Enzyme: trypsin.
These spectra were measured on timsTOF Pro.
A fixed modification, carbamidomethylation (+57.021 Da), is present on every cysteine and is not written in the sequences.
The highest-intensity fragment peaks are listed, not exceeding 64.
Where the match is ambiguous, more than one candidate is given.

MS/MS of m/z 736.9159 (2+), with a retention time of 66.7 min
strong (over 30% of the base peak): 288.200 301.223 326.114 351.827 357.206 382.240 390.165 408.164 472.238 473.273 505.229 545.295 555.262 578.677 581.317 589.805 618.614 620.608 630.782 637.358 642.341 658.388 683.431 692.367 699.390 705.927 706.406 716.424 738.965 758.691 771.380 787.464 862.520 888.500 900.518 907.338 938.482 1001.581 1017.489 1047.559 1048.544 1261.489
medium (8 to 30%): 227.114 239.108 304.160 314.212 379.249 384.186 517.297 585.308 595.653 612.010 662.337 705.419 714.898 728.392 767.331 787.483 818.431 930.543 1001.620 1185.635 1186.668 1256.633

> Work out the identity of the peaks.
288.200: y2; 716.424: y6; 787.464: y7; 888.500: y8; 1001.581: y9; 357.206: b3; 472.238: b4; 585.308: b5; 1185.635: b11; 699.390: y6-NH3; 728.392: precursor-NH3++

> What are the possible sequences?
KN[Deamidated]IDLTAIISDLR (very likely, 95%)

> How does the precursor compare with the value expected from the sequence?
Compared with the calculated m/z (736.9196), the error amounts to -5.0 ppm.